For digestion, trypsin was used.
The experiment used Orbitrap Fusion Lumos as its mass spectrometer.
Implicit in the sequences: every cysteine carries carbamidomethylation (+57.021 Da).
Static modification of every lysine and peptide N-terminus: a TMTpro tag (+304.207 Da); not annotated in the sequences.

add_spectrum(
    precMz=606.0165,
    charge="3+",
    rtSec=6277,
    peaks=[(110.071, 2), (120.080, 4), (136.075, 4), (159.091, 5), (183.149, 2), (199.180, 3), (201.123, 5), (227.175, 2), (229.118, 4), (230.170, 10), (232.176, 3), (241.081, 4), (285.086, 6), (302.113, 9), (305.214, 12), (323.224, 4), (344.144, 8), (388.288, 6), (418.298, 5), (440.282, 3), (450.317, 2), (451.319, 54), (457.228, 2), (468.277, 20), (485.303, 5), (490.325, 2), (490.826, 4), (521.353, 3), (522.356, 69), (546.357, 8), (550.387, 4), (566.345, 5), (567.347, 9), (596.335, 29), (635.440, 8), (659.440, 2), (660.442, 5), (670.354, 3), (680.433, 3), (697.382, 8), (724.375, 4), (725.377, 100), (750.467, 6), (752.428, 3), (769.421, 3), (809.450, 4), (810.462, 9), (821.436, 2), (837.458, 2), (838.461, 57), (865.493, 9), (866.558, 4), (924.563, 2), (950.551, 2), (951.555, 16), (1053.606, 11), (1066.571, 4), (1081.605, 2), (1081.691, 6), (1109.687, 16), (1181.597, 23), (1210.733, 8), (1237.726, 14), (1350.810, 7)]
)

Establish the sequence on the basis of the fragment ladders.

The precursor is at m/z 606.0165, its charge is 3+, and its neutral mass is 1815.028 Da.

y series (read from the C-terminus; start 19.018, water plus a proton):
y1 451.319: +432.301 = K(+304.21)
y2 522.356: +71.037 = A
y3 635.440: +113.084 = L/I
y4 750.467: +115.027 = D
y5 865.493: +115.026 = tentatively D
From the last y ion to the whole peptide (MH+): 950.54 = an unassigned stretch

From a start of one proton (1.007), the b ions read from the N-terminal end:
b1 468.277: +467.270 = Y with the terminal +304.21
b2 596.335: +128.058 = Q
b3 725.377: +129.042 = E
b4 838.461: +113.084 = L/I
b6 1066.571: +228.110 = perhaps D + L/I, or E + V, or M + P (order unknown)
b7 1181.597: +115.026 = D
Final b -> MH+ less water: 616.43 = an unassigned stretch

The complement of y 865.493 lies 113.09 from b 838.461: L/I

The steps fix YQELL[gap 115.026]DLAK, where a mass stands for residues that they leave open. Mass does not tell L from I, so L stands for either.

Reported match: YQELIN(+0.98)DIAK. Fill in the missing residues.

115.026: N(+0.98), 115.027 by calculation
Peptide mass: 1815.028 Da (calculated).

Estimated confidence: very high
Identified fragments:
136.075 → imm. Y
199.180 → internal-LI-CO
201.123 → internal-IN(+0.98)-CO
227.175 → internal-LI
229.118 → internal-IN(+0.98)
305.214 → whole tag
344.144 → internal-IN(+0.98)D
440.282 → a1
451.319 → y1
457.228 → internal-LIN(+0.98)D
468.277 → b1
522.356 → y2
596.335 → b2
635.440 → y3
697.382 → a3
725.377 → b3
750.467 → y4
810.462 → a4
821.436 → b4-NH3
838.461 → b4
865.493 → y5
1066.571 → b6
1181.597 → b7